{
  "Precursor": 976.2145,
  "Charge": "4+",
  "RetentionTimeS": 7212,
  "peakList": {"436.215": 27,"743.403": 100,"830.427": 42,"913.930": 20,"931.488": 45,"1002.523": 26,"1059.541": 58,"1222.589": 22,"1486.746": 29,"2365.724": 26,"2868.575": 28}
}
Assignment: RAAAMGAQQEAHFEQQAMFAELGGPGGTGATSPPLSSSR
Confidence: uncertain, 60%
Marked peaks:
y4: 436.215
y7: 743.403
y8: 830.427
y9: 931.488
y10: 1002.523
y11: 1059.541
b12: 1222.589

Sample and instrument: Species listed for the study: Leishmania tarentolae and Trypanosoma cruzi cruzi. Cleavage enzyme: trypsin. Instrument = Q Exactive.